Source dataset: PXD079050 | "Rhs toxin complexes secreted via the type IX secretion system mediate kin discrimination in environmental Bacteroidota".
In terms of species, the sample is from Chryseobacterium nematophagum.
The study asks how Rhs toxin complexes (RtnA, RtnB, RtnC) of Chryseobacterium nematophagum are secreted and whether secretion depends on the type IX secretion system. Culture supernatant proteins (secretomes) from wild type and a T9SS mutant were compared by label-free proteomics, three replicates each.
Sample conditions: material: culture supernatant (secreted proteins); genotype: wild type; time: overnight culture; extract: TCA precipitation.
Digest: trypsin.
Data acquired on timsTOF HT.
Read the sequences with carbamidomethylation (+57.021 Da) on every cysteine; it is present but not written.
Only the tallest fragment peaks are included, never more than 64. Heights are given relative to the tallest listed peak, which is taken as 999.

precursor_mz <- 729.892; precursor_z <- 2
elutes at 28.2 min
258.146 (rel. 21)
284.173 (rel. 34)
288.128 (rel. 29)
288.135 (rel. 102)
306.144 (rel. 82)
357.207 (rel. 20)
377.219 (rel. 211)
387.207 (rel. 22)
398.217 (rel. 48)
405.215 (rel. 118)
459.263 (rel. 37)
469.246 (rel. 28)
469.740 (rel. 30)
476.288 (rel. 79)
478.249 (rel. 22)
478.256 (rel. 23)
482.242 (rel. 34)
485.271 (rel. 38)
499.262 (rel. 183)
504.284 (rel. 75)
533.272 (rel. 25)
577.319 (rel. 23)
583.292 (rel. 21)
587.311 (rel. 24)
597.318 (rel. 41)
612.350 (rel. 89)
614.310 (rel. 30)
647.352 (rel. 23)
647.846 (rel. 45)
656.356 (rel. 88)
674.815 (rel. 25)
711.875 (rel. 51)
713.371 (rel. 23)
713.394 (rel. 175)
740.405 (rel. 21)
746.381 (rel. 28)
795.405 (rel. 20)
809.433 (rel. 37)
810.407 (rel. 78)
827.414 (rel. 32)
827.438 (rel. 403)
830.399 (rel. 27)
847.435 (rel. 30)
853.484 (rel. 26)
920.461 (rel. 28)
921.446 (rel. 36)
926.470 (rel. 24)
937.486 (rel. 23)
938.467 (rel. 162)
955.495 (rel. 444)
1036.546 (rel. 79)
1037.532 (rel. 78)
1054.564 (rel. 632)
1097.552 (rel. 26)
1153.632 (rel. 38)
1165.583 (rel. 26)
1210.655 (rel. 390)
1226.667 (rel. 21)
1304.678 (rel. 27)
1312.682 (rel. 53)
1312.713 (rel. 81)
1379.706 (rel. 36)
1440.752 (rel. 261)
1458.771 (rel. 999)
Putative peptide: FTGVVQNTITNHK
Confidence in the match: 99%
Modifications: none | Monoisotopic mass: 1457.7627 Da | Matched intensity: 84% | Protein's organism: Chryseobacterium nematophagum | Measured neutral mass: 1457.769 Da | Order taken from the database: none
Ions assigned: int TGV 258.146, y2 284.173, b3-18 288.135, b3 306.144, y6^2 357.207, a4 377.219, b4-18 387.207, y3 398.217, b4 405.215, y8-18^2 469.246, y8-17^2 469.740, a5 476.288, y8^2 478.249, y4-17 482.242, y4 499.262, b5 504.284, y10^2 577.319, y11-17^2 597.318, y5 612.350, y12-18^2 647.352, y12-17^2 647.846, y12^2 656.356, y6 713.394, b7 746.381, y7-18 809.433, y7-17 810.407, y7 827.438, b8-17 830.399, b8 847.435, y8-18 937.486, y8-17 938.467, y8 955.495, y9-18 1036.546, y9-17 1037.532, y9 1054.564, y10 1153.632, y11 1210.655, b12 1312.682, precursor 1458.771